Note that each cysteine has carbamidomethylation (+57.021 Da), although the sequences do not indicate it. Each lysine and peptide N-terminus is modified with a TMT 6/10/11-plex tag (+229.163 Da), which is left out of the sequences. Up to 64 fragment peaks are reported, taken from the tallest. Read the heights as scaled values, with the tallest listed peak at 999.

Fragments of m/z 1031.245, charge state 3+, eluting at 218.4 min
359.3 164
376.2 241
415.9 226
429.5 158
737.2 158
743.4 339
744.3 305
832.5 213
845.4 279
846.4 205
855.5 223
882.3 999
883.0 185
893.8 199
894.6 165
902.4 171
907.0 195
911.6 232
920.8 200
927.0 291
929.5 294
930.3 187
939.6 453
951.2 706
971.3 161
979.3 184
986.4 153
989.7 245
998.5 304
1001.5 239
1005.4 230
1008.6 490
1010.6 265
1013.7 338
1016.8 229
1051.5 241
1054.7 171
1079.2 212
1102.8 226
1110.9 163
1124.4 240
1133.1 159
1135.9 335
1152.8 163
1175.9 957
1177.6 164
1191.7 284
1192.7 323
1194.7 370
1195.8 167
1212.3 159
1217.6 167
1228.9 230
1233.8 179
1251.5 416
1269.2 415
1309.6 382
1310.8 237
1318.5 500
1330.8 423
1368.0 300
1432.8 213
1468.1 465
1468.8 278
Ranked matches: {"EVVADSVWVDVKDSCVGTLVVK": "high"}
Theoretical neutral mass: 3090.7244 Da
Explained intensity: 29%
Protein: Complement C3 (C3, P01026)
Location: 544-565
Residues whose order the peaks leave open: E1-D5, S6-V7, W8-V9, S14-V16, T18-V20
Assignments:
- 359.3: b1+ or y1-NH3+
- 376.2: y1+
- 743.4: b5+
- 832.5: y11++
- 845.4: y6+
- 882.3: y12++
- 893.8: b12++
- 911.6: b7-H2O+
- 929.5: b7+
- 939.6: y13++
- 951.2: b13++
- 1124.4: b16++
- 1152.8: b17++
- 1191.7: y9+
- 1309.6: b20++

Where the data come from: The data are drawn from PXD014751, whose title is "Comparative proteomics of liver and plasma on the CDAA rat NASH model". Sample: Rattus norvegicus. Sample details: strain: Han Wistar (RjHan:WI); time: 12 weeks on diet; diet: CDAA and CSAA animals mixed in one TMT plex. Digest: trypsin. Recorded with CID fragmentation (instrument: Orbitrap Fusion Lumos). Fragment masses are of low resolution, good to about 0.5 m/z.